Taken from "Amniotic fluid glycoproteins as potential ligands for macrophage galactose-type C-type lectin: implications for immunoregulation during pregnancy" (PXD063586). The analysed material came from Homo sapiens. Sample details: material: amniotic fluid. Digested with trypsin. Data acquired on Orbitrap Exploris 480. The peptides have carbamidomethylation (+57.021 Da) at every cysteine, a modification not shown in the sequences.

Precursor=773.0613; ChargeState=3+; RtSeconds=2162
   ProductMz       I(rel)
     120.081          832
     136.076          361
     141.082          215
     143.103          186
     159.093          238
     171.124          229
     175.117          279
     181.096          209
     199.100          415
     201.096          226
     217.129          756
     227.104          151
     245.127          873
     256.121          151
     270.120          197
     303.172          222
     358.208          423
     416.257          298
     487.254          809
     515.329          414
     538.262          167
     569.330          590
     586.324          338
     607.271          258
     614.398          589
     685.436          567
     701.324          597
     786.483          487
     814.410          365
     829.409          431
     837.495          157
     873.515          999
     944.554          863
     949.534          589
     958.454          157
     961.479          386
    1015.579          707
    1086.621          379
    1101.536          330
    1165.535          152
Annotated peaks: {"120.081": "imm F", "175.117": "y1", "245.127": "b2", "303.172": "y3", "358.208": "b3", "416.257": "y4", "487.254": "b4", "515.329": "y5", "586.324": "b5", "614.398": "y6", "685.436": "y7", "786.483": "y8", "829.409": "b7", "873.515": "y9", "944.554": "y10", "958.454": "b8", "1015.579": "y11", "1086.621": "y12", "1101.536": "y22-18(2+)"}
Proposed peptides:
- [Delta:H(2)C(2)]-AFLEVNEEGSEAAASTAVVIAGR (confidence 85%)
Modifications: an acetaldehyde adduct on the N-terminus
Calculated mass: 2316.1598 Da
Precursor mass error: +1.0 ppm
Share of listed intensity explained: 60%
Cleavages seen: 17 of 22
Taxon: Homo sapiens
Observed mass: 2316.162 Da